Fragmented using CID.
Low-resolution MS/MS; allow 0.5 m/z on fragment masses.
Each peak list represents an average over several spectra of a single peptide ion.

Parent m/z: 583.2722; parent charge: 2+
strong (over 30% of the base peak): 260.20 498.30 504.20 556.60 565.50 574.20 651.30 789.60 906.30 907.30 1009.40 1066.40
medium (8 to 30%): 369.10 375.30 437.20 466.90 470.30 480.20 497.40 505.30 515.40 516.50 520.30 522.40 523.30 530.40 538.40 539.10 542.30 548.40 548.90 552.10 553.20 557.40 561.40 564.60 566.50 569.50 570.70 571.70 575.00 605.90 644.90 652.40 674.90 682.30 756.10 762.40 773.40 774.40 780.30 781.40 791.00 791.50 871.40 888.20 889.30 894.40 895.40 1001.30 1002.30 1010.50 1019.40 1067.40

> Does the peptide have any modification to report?
The answer is no.

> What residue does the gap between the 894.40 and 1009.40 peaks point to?
The separation is 115.00, consistent with aspartate (D) at residue mass 115.03.

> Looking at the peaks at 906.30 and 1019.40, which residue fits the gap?
The residue matching the gap of 113.10 is leucine or isoleucine (L/I), residue mass 113.08.

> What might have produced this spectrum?
VGDNEFEDIK
Match probability: 0.99

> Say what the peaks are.
906.30 = b8 | 651.30 = y5 | 574.20 = precursor-H2O(2+) | 260.20 = y2 | 1066.40 = y9 | 1009.40 = y8 | 907.30 = b8+i | 504.20 = y4 | 894.40 = y7 | 780.30 = y6 | 889.30 = b8-NH3 | 375.30 = y3 | 652.40 = y5+i | 1067.40 = y9+i | 888.20 = b8-H2O | 1019.40 = b9 | 1010.50 = y8+i | 369.10 = b4-NH3 | 781.40 = y6+i | 895.40 = y7+i | 1001.30 = b9-H2O

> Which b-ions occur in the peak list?
b8 and b9.

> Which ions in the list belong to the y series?
y2, y3, y4, y5, y6, y7, y8 and y9.

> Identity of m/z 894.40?
m/z 894.40, ion y7, the last 7 residues (NEFEDIK), charge 1+.